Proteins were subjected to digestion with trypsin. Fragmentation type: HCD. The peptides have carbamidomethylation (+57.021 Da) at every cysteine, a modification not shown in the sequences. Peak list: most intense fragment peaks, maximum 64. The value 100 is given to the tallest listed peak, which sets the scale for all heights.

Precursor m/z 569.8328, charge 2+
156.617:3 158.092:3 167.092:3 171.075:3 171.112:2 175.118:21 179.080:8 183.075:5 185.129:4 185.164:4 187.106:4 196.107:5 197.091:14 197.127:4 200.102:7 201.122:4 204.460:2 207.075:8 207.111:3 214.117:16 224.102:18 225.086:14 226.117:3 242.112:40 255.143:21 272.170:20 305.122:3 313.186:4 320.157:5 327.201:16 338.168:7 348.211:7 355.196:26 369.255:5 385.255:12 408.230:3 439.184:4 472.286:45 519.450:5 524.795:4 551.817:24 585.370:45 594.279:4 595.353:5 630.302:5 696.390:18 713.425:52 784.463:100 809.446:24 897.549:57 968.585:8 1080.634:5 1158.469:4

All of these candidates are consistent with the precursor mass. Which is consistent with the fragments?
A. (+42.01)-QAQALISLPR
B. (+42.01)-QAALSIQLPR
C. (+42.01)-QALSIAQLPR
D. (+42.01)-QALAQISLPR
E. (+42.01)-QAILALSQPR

D fits best. b and y ion matches: 9 for A, 8 for B, 9 for C, 12 for D and 8 for E.

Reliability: 99%
Marked peaks:
158.09 y1-NH3
171.08 b1
175.12 y1
185.13 internal-AL
200.10 internal-AQ
201.12 internal-IS
214.12 a2
224.10 b2-H2O
225.09 b2-NH3
242.11 b2
255.14 y2-NH3
272.17 y2
313.19 internal-LAQ
327.20 a3
338.17 b3-NH3
348.21 y6-H2O^2
355.20 b3
385.26 y3
472.29 y4
585.37 y5
713.43 y6
784.46 y7
897.55 y8
968.59 y9